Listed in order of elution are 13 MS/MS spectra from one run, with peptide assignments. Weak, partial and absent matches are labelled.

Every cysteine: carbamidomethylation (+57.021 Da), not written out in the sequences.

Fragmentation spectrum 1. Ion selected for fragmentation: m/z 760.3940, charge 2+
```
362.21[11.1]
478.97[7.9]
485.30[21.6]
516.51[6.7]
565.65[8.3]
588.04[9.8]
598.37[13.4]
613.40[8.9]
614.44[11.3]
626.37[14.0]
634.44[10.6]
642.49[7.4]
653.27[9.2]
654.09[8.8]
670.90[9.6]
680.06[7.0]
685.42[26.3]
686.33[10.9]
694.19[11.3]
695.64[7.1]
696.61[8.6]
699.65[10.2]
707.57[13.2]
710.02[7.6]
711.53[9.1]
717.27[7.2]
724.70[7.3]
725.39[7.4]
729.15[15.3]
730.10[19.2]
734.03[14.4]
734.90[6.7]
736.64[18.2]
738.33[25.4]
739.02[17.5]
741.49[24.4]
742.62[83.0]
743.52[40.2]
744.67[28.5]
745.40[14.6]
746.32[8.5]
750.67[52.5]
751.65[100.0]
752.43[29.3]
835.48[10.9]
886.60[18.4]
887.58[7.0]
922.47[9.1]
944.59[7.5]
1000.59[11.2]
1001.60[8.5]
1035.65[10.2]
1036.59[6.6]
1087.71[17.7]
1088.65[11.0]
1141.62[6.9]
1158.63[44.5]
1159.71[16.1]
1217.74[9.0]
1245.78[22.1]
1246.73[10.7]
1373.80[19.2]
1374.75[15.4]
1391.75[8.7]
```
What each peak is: 362.21 y(3) +SQK | 634.44 y(6) +NSA | 835.48 y(8) +SN | 922.47 y(9) +S | 1035.65 y(10) +L | 710.02 y(13)^2 +LNR | 485.30 b(4) | 598.37 b(5) +L | 685.42 b(6) +S | 886.60 b(8) +SN | 1000.59 b(9) +N | 1087.71 b(10) +S | 1158.63 b(11) +A | 1245.78 b(12) +S | 1373.80 b(13) +Q | 1141.62 b(11)-NH3 | 751.65 precursor-H2O^2 | 686.33 b(6) 13C | 887.58 b(8) 13C | 1001.60 b(9) 13C | 1036.59 y(10) 13C | 1088.65 b(10) 13C | 1159.71 b(11) 13C | 1246.73 b(12) 13C | 1374.75 b(13) 13C
Likeliest peptide: TLNRLSSNNSASQK, almost certain, 99%
PTMs: none
Protein: Flagellin (hag, P02968)
Observed mass: 1518.773 Da

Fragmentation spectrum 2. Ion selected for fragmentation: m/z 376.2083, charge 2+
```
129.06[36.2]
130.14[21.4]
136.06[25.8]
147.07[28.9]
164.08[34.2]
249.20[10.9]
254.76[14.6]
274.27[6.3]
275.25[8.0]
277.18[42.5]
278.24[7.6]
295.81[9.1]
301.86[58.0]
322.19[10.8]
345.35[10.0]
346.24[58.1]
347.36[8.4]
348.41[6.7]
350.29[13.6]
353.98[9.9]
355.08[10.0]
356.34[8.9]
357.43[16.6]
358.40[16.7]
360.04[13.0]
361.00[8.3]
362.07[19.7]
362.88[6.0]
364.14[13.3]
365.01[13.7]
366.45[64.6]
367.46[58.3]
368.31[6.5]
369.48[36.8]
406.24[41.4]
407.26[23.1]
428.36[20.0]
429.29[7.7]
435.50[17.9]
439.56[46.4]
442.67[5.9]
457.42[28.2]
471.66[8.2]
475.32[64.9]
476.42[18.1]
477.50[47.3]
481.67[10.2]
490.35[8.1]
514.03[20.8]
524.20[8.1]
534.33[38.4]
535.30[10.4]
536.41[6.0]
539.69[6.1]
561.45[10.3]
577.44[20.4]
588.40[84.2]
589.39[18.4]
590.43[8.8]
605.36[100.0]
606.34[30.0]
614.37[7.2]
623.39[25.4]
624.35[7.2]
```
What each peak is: 147.07 y(1) +K | 275.25 y(3) +GA | 346.24 y(4) +A | 475.32 y(5) +E | 588.40 y(6) +L | 164.08 b(1) +[Delta:H(2)C(2)]-H | 277.18 b(2) +L | 406.24 b(3) +E | 534.33 b(5) +AG | 605.36 b(6) +A | 136.06 a(1) | 249.20 a(2) | 476.42 y(5) 13C | 535.30 b(5) 13C | 589.39 y(6) 13C | 606.34 b(6) 13C
Likeliest peptide: [Delta:H(2)C(2)]-HLEAGAK, more likely than not, 80%; else none of these, less likely, 20%
Observed mass: 750.402 Da

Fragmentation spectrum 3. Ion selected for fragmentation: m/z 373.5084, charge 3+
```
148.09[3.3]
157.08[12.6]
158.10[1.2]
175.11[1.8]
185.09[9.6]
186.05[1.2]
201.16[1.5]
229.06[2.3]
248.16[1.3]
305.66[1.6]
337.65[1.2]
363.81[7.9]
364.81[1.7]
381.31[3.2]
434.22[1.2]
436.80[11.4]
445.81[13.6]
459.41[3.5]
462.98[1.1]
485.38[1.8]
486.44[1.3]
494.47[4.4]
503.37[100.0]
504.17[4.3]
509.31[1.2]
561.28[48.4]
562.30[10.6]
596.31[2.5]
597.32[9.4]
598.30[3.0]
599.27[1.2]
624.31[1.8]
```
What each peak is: 381.31 y(6)^2 | 445.81 y(7)^2 +E | 503.37 y(8)^2 +D | 229.06 b(2) +ID
Likeliest peptide: IDEHDFNTK, almost certain, 99%
PTMs: none
Protein: Translation initiation factor IF-3 (infC, P55872)
Observed mass: 1117.503 Da

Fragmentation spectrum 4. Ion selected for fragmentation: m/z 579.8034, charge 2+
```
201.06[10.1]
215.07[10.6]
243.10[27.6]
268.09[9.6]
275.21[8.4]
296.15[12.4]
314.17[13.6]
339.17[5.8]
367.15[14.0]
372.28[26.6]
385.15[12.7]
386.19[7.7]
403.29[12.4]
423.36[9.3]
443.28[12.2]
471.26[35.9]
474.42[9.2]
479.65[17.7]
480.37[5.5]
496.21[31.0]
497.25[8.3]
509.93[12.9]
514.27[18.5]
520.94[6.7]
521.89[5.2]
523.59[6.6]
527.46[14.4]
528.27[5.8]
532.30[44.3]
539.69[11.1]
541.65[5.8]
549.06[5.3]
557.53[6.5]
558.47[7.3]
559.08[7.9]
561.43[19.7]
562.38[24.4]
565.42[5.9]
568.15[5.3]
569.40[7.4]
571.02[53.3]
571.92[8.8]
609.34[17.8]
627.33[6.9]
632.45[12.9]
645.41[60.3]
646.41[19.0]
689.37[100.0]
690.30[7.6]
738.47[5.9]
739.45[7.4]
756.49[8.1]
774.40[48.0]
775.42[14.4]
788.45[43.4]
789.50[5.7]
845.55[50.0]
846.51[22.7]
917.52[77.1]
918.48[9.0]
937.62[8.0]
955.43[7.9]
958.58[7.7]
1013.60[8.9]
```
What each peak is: none
Likeliest peptide: unidentified
Observed mass: 1157.592 Da

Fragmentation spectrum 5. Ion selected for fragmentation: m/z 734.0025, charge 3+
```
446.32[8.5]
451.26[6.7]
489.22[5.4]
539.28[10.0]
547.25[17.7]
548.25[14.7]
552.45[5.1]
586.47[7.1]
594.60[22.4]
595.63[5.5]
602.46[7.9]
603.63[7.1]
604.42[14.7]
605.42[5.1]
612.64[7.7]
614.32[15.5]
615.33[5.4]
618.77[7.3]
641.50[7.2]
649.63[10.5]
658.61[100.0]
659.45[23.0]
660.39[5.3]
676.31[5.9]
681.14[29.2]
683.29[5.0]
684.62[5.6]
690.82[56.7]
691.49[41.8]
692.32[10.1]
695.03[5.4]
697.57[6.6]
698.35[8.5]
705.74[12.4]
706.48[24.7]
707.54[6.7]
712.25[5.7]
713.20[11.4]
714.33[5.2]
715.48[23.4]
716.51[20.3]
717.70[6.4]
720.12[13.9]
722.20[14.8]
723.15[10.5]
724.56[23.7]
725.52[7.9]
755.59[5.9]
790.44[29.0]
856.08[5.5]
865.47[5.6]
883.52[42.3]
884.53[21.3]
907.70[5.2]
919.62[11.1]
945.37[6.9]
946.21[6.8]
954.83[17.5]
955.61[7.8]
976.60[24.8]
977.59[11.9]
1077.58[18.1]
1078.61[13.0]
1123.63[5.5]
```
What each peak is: 604.42 y(5) | 691.49 y(6) +S | 790.44 y(7) +V | 919.62 y(8) +E | 976.60 y(9) +G | 1077.58 y(10) +T | 539.28 y(10)^2 | 1123.63 b(9) | 641.50 b(11)^2 +TG | 755.59 b(13)^2 +EV | 586.47 y(5)-H2O | 724.56 y(13)-H2O^2 | 605.42 y(5) 13C | 692.32 y(6) 13C | 977.59 y(9) 13C | 1078.61 y(10) 13C
Likeliest peptide: YKPNMTCQ[Deamidated]VTGEVSDDNLK, about even, 55%; else YKPN[Deamidated]MTCQVTGEVSDDNLK, less likely, 35%; else none of these, less likely, 10%
The peaks do not settle the modification site.
Protein: Transition state regulatory protein AbrB (abrB, P08874)
Observed mass: 2198.986 Da

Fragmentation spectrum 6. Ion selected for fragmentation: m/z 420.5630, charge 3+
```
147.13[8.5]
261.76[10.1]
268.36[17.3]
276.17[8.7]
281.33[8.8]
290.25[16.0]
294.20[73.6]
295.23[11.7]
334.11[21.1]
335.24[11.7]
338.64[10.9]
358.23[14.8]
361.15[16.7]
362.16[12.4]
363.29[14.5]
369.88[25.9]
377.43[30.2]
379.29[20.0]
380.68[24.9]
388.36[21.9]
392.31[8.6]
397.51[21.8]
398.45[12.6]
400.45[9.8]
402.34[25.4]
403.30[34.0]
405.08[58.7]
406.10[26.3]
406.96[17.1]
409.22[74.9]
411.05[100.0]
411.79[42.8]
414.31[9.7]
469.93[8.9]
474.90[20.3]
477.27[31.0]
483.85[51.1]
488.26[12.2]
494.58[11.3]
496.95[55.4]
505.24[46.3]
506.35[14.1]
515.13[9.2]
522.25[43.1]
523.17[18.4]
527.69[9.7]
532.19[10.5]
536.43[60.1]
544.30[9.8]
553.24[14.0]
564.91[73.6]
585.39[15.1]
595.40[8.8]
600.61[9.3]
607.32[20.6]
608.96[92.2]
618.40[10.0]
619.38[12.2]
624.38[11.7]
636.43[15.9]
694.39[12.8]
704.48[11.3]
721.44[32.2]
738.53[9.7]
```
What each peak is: 147.13 y(1) +K | 294.20 y(2) +F | 522.25 y(4) +VE | 636.43 y(5) +N | 496.95 y(8)^2 +REA | 624.38 b(5) | 738.53 b(6) +N | 369.88 b(6)^2 | 483.85 b(8)^2 +VE | 276.17 y(2)-H2O | 553.24 b(4) or y(9)^2 | 523.17 y(4) 13C
Likeliest peptide: [Delta:H(2)C(2)]-QLREANVEFK, more likely than not, 75%; else none of these, less likely, 25%
Observed mass: 1258.667 Da

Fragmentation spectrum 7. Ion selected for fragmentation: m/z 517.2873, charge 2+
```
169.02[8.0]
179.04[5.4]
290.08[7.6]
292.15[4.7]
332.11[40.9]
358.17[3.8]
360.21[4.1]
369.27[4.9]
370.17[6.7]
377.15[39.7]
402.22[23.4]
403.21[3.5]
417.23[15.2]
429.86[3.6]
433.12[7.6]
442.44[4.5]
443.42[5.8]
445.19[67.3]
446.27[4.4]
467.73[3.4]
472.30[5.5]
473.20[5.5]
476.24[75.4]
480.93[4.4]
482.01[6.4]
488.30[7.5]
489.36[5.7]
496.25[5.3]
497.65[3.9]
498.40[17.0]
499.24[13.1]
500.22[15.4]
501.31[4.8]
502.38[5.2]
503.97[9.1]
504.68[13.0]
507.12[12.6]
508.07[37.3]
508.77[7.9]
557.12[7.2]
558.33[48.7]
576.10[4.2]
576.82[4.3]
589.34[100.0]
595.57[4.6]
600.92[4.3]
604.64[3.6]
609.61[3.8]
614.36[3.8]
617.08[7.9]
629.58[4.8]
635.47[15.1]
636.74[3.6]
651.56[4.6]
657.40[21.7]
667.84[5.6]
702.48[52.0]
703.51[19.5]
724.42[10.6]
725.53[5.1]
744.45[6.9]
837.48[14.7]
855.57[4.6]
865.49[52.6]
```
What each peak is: 290.08 y(2) +DR | 377.15 y(3) +S | 476.24 y(4) +V | 589.34 y(5) +L | 702.48 y(6) +I | 865.49 y(7) +Y | 169.02 b(2) +[Delta:H(2)C(2)]-AA | 332.11 b(3) +Y | 445.19 b(4) +I | 558.33 b(5) +L | 657.40 b(6) +V | 744.45 b(7) +S | 360.21 y(3)-NH3 | 417.23 a(4) | 508.07 precursor-H2O^2 | 446.27 b(4) 13C | 703.51 y(6) 13C
Likeliest peptide: [Delta:H(2)C(2)]-AAYILVSDR, highly likely, 90%
PTMs: an acetaldehyde adduct on the N-terminus
Protein: Lactate utilization protein C (lutC, O32259)
Observed mass: 1032.560 Da

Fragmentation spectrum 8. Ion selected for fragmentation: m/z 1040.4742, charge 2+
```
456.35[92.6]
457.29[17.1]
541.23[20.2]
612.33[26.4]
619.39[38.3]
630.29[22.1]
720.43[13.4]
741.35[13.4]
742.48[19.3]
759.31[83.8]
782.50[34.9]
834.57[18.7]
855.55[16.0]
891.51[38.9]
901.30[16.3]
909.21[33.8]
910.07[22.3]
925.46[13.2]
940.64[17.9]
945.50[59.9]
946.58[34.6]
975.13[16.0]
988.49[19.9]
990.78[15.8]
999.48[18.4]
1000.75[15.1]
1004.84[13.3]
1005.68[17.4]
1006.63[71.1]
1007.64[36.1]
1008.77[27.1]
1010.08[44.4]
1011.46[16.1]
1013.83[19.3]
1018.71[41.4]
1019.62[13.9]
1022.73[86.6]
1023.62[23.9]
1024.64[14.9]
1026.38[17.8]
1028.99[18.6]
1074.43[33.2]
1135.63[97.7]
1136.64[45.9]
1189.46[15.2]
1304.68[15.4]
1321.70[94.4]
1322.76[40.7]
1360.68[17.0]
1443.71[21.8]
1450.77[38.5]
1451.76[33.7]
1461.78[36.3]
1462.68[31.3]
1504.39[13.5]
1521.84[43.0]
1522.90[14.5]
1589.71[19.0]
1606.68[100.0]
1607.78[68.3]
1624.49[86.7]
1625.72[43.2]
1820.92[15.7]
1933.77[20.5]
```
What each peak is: 456.35 y(4) | 619.39 y(5) +Y | 720.43 y(6) +T | 834.57 y(7) +N | 891.51 y(8) +G | 1006.63 y(9) +D | 1135.63 y(10) +E | 1321.70 y(11) +W | 1450.77 y(12) +E | 1521.84 y(13) +A | 630.29 b(6) | 759.31 b(7) +E | 945.50 b(8) +W | 1074.43 b(9) +E | 1189.46 b(10) +D | 1360.68 b(12) +GN | 1461.78 b(13) +T | 1820.92 b(16) +YPV | 1933.77 b(17) +I | 988.49 y(9)-H2O | 1304.68 y(11)-NH3 | 541.23 b(5)-H2O | 612.33 b(6)-H2O | 741.35 b(7)-H2O | 742.48 b(7)-NH3 | 1443.71 b(13)-H2O | 1606.68 b(14)-H2O | 457.29 y(4) 13C | 946.58 b(8) 13C | 1007.64 y(9) 13C | 1136.64 y(10) 13C | 1322.76 y(11) 13C | 1451.76 y(12) 13C | 1462.68 b(13) 13C | 1522.90 y(13) 13C | 1607.78 b(14)-H2O 13C
Likeliest peptide: [Delta:H(2)C(2)]-TSNETAEWEDGNTYPVIK, more likely than not, 65%; else none of these, less likely, 35%
Observed mass: 2078.934 Da

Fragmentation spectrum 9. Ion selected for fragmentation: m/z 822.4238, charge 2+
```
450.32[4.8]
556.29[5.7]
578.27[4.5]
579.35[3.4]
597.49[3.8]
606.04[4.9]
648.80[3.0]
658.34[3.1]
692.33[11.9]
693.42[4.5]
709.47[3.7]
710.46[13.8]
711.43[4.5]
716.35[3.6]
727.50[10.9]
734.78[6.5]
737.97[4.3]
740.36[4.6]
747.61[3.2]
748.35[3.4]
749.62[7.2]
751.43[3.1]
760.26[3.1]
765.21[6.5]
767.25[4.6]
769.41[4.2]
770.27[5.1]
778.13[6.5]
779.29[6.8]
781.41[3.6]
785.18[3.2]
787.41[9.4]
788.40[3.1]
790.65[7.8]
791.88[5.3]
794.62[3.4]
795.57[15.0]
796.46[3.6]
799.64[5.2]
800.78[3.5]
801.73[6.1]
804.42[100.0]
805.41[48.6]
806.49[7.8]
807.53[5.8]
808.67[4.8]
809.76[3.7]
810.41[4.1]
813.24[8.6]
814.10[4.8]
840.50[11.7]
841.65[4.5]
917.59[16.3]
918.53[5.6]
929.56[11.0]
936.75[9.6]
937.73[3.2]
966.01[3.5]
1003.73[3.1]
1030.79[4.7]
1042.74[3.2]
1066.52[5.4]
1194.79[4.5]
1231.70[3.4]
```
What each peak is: 450.32 y(3) +RM[Oxidation]Q | 578.27 y(4) +Q | 804.42 y(6) +PE | 917.59 y(7) +L | 1231.70 y(10) +SNL | 727.50 b(7) | 840.50 b(8) +L | 1066.52 b(10) +PE | 1194.79 b(11) +Q | 787.41 y(6)-NH3 | 709.47 b(7)-H2O | 710.46 b(7)-NH3 | 813.24 precursor-H2O^2 | 711.43 b(7)-NH3 13C | 788.40 y(6)-NH3 13C | 805.41 y(6) 13C | 841.65 b(8) 13C | 918.53 y(7) 13C
Likeliest peptide: GIEISNLLPEQRM[Oxidation]Q, almost certain, 99%
PTMs: oxidation on M13
Protein: Pyridoxal 5'-phosphate synthase subunit PdxS (pdxS, P37527)
Observed mass: 1642.833 Da

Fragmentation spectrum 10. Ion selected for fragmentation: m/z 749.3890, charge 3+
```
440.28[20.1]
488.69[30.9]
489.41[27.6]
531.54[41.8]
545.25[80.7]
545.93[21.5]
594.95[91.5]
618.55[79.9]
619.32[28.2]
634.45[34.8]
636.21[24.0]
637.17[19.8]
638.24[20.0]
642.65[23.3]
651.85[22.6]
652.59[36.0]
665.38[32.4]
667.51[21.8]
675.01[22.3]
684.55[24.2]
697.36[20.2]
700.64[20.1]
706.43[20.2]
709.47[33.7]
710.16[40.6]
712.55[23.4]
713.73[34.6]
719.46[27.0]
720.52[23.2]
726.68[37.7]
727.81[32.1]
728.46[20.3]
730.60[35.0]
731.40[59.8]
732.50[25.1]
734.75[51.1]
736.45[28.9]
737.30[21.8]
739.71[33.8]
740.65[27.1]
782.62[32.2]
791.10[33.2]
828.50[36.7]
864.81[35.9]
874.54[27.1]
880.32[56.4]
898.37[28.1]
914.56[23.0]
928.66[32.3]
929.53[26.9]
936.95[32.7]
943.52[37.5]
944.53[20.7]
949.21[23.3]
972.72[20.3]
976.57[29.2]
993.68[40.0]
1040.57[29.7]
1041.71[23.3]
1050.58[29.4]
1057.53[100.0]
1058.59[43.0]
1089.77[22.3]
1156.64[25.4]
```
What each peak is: 665.38 y(6) | 828.50 y(7) +Y | 943.52 y(8) +D | 636.21 y(11)^2 +LVN[Deamidated] | 976.57 b(10) | 488.69 b(10)^2 | 1089.77 b(11) +L | 594.95 b(12)^2 +V | 652.59 b(13)^2 +N[Deamidated] | 710.16 b(14)^2 +D | 1050.58 b(20)^2 | 1040.57 y(9)-H2O | 949.21 b(18)-H2O^2 | 944.53 y(8) 13C | 1041.71 y(9)-H2O 13C
Likeliest peptide: LPRPVGADLGLVN[Deamidated]DYFEGGQK, about even, 50%; else LPRPVGADLGLVNDYFEGGQK via the M+1 peak, about even, 45%
Deamidation and a 13C precursor both add about 1 Da.
Protein: Phosphoglucosamine mutase (glmM, O34824)
Observed mass: 2245.145 Da

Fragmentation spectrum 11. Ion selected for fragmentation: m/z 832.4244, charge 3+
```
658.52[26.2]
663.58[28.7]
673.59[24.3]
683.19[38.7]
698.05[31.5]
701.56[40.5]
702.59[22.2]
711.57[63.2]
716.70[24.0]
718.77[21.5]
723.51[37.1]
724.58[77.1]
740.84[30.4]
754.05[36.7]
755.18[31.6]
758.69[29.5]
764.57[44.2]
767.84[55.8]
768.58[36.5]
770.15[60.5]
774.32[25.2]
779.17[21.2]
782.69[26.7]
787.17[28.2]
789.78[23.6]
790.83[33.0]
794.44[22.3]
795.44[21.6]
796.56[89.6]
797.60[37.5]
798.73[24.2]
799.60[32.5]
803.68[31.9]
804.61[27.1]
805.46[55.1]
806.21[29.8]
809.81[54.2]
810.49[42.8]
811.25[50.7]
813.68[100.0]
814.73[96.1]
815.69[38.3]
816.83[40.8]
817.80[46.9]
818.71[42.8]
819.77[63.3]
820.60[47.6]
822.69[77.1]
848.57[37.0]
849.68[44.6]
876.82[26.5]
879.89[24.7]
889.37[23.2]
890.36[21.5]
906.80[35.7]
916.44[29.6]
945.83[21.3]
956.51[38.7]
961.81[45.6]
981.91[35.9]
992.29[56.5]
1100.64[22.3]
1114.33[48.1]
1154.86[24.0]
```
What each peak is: 701.56 y(7) | 848.57 y(8) +F | 961.81 y(9) +L | 849.68 y(16)^2 | 956.51 y(18)^2 +VD | 1114.33 y(21)^2 +DEA | 683.19 b(12)^2 | 711.57 b(13)^2 +G | 992.29 y(19)^2 or b(18)^2 | 702.59 y(7) 13C
Likeliest peptide: [Delta:H(2)C(2)]-ELDEAVDGRSEHGLLFGMPIGVK, less likely, 35%; else none of these, more likely than not, 65%
Observed mass: 2494.251 Da

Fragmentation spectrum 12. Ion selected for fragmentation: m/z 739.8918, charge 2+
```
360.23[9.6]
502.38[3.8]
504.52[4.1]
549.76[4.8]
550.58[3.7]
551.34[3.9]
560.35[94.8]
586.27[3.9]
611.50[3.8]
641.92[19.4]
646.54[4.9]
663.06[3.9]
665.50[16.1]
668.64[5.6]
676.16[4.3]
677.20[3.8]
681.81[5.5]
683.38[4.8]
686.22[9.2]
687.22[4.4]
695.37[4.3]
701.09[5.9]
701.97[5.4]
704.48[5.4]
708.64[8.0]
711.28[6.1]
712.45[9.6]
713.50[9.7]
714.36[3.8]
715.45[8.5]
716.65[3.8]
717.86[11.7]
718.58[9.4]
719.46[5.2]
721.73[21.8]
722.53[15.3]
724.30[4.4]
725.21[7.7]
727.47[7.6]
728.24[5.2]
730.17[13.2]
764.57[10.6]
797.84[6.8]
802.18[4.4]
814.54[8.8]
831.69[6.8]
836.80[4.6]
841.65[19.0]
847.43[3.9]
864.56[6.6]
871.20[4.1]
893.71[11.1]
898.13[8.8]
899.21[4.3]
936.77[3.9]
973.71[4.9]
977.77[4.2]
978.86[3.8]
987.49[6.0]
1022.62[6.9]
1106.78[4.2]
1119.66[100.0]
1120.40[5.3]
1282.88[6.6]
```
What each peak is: 502.38 y(4) | 665.50 y(5) +Y | 764.57 y(6) +V | 893.71 y(7) +E | 1022.62 y(8) +E | 1119.66 y(9) +P | 560.35 y(9)^2 | 1282.88 y(10) +Y | 641.92 y(10)^2 | 360.23 b(3) +[Delta:H(2)C(2)]-LGY | 715.45 b(6) +PEE | 814.54 b(7) +V | 716.65 b(6) 13C
Likeliest peptide: [Delta:H(2)C(2)]-LGYPEEVYELLK, more likely than not, 80%; else none of these, less likely, 20%
Observed mass: 1477.769 Da

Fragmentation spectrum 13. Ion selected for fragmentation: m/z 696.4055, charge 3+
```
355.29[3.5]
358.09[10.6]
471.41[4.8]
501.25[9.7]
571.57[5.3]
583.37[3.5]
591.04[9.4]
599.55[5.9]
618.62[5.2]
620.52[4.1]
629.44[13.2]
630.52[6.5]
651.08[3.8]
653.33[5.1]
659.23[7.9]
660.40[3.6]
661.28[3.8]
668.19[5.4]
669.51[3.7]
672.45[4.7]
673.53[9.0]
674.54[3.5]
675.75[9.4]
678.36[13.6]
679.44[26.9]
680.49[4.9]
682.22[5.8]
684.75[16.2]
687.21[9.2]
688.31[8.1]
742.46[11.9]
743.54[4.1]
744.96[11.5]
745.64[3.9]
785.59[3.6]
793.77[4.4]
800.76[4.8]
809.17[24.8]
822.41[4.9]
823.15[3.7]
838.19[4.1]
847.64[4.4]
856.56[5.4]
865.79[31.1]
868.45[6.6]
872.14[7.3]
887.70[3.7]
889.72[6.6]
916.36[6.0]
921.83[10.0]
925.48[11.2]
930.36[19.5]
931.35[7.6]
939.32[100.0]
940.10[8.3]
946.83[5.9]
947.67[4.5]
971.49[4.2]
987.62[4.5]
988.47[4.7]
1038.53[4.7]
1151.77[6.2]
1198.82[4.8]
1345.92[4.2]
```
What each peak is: 501.25 y(5) | 629.44 y(6) +Q | 742.46 y(7) +I | 744.96 y(14)^2 | 809.17 y(15)^2 +Q | 865.79 y(16)^2 +L | 939.32 y(17)^2 +F | 358.09 b(3) +[Delta:H(2)C(2)]-IAF | 471.41 b(4) +L | 868.45 b(7) +QLR | 673.53 b(12)^2 | 822.41 b(15)^2 +IQG | 872.14 b(16)^2 +V | 921.83 b(17)^2 +V | 679.44 y(13)-H2O^2 | 591.04 b(11)-H2O^2 | 930.36 y(17)-H2O^2 or y(17)-NH3^2 | 630.52 y(6) 13C | 743.54 y(7) 13C
Likeliest peptide: [Delta:H(2)C(2)]-IAFLQLRDGTGFIQGVVVK, more likely than not, 80%; else none of these, less likely, 20%
Observed mass: 2086.195 Da

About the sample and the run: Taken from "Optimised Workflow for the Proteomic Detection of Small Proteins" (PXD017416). Taxon: Bacillus subtilis subsp. subtilis str. 168. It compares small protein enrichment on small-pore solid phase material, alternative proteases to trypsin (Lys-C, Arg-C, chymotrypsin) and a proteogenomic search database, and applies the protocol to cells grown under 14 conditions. Cleavage enzyme: trypsin. Fragmentation | CID. MS2 resolution: low (0.5 m/z tolerance).